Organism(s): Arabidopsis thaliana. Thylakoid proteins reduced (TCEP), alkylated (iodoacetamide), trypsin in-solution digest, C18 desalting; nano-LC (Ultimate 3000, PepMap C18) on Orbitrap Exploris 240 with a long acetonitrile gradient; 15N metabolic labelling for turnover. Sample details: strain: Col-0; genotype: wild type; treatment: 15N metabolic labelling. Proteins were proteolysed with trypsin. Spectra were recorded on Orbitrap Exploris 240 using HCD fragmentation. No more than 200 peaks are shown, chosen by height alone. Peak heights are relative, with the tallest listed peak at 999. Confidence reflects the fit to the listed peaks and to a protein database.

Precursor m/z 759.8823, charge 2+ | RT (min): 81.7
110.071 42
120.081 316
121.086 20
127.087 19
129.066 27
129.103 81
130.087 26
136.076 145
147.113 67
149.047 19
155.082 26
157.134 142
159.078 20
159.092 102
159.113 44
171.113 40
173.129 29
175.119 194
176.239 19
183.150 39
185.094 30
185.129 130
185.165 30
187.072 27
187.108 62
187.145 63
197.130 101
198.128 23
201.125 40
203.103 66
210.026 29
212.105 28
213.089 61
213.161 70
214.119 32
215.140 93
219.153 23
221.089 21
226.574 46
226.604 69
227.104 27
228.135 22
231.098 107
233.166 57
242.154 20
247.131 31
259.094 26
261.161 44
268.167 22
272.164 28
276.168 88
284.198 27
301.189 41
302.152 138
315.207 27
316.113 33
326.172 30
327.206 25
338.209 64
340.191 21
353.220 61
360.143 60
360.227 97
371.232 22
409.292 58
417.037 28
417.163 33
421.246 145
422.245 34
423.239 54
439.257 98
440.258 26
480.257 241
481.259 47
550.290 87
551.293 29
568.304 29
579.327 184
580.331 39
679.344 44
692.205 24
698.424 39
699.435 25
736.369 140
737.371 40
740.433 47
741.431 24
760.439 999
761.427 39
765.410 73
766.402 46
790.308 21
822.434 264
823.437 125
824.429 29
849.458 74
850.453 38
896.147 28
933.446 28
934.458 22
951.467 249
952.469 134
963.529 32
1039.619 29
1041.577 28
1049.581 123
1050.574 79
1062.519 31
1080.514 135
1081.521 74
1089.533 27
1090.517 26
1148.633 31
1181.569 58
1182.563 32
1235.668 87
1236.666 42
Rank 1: [-17.0265]-QILTEEGWVGFTR
Confidence: 0.99
Competing matches: none close
Elemental formula: C70H103N17O21 | Backbone bonds with an ion: 10 of 12 | Residues whose order the peaks leave open: Q1-L3
Fragment ions: {"120.081": "F immonium", "121.086": "F immonium M+1", "159.078": "int(EG-CO)", "159.092": "W immonium", "175.119": "y1", "187.072": "int(EG)", "187.145": "int(LT-CO)", "197.130": "a2", "203.103": "int(TE-CO)", "213.089": "int(TE-H2O)", "215.140": "int(LT)", "231.098": "int(TE)", "259.094": "int(EE)", "276.168": "y2", "316.113": "int(EEG)", "338.209": "b3", "360.143": "int(TEE)", "417.163": "int(TEEG)", "421.246": "b4-H2O", "423.239": "y3", "439.257": "b4", "440.258": "b4 M+1", "480.257": "y4", "481.259": "y4 M+1", "550.290": "b5-H2O", "551.293": "b5-H2O M+1", "568.304": "b5", "579.327": "y5", "580.331": "y5 M+1", "679.344": "b6-H2O", "765.410": "y6", "822.434": "y7", "823.437": "y7 M+1", "951.467": "y8", "952.469": "y8 M+1", "1062.519": "y9-H2O", "1080.514": "y9", "1081.521": "y9 M+1", "1181.569": "y10", "1182.563": "y10 M+1"}
Likely interfering peptide: ALVSVSLIGLFEDR, charge 2, m/z 759.93; its peaks: b2 185.129, b3 284.198, b4 371.232, y6 736.369, y10 1148.633, y11 1235.668